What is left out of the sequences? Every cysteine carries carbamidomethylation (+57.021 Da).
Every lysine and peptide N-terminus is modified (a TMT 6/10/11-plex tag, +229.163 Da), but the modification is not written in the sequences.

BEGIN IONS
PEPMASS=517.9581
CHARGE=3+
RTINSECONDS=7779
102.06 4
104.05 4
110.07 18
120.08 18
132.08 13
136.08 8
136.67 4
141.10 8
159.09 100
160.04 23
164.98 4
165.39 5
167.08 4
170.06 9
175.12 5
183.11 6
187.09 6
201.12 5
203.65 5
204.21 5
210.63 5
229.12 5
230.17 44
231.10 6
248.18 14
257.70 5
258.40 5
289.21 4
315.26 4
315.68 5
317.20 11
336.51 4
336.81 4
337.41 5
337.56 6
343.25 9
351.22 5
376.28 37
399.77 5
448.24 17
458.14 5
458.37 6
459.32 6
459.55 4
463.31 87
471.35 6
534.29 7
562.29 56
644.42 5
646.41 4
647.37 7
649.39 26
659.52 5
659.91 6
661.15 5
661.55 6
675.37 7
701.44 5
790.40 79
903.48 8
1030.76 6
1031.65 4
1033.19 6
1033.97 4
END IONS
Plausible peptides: {"SMNIDLWSK": 0.99}
Modified residues: only the fixed ones
Molecular formula: C64[13C]8H116N14[15N]2O19S
Monoisotopic mass: 1550.8532 Da
Mass error: -0.5 ppm
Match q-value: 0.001
Species: Mus musculus
Observed mass: 1550.852 Da
Residues whose order the peaks leave open: none
Marked peaks: 159.09 is imm(W), 463.31 is y2, 790.40 is b5, 562.29 is b3, 230.17 is whole tag, 376.28 is y1, 649.39 is y3, 448.24 is b2, 317.20 is b1, 903.48 is b6, 675.37 is b4, 534.29 is a3, 647.37 is a4, 229.12 is internal ID, 201.12 is internal ID-CO, 104.05 is imm(M), 289.21 is a1

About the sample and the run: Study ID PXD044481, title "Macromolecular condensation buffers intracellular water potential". The material is from Mus musculus. Sample conditions: material: primary lung fibroblasts; tmt channels: control, hypoosmotic, hyperosmotic, low temperature, high temperature (duplicates) mixed in one run. Proteolytic enzyme: trypsin. Measured on Q Exactive (HCD).